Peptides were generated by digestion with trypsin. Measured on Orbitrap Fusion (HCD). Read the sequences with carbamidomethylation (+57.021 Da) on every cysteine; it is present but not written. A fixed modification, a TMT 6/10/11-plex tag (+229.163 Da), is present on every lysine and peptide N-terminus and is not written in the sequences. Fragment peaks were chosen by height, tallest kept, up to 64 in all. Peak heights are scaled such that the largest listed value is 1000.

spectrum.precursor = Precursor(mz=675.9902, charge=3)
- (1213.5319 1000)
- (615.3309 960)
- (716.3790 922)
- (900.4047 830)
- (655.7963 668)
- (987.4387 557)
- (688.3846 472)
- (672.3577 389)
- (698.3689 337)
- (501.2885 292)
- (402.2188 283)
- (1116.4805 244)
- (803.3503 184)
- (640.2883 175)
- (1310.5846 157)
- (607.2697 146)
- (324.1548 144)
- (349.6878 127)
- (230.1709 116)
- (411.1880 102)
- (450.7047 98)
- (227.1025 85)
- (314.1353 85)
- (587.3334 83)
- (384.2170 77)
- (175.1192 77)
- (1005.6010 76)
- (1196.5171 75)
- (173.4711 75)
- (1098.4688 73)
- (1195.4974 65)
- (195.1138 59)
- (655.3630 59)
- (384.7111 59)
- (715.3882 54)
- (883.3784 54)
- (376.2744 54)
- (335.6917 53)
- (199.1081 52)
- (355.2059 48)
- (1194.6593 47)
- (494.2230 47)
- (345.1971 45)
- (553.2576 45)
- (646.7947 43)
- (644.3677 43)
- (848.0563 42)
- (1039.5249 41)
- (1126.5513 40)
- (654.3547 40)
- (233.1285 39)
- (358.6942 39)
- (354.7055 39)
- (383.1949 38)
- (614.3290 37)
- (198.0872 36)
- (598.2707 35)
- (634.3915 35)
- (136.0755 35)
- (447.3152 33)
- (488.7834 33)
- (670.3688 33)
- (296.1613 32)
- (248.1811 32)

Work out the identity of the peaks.
y1 +R 175.12; y4 +CAF 553.26; y5 +S 640.29; y6 +Y 803.35; y7 +P 900.40; y7^2 450.70; y8 +S 987.44; y8^2 494.22; y9 +E 1116.48; y10 +P 1213.53; y10^2 607.27; y11 +P 1310.58; y11^2 655.80; b2 +GD 402.22; b3 +V 501.29; b4 +N 615.33; b5 +T 716.38; b8 +PPE 1039.52; b9 +S 1126.55; y7-NH3 883.38; y9-H2O 1098.47; y10-H2O^2 598.27; y11-H2O^2 646.79; b5-H2O 698.37; a4 587.33; a5 688.38; internal-PP 195.11; internal-TP 199.11; internal-PE 227.10; internal-TPP 296.16; internal-PES 314.14; internal-PPE 324.15; internal-PPES 411.19; Imm-Y 136.08; tag ion 230.17

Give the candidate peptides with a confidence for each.
GDVNTPPESPYSCAFR
Chance of being right: 99%
Other candidates: none

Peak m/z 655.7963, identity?
Ion: y11^2. m/z: 655.7963. Corresponds to the last 11 residues (PPESPYSCAFR), charge 2+.

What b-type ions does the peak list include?
b2, b3, b4, b5, b8 and b9.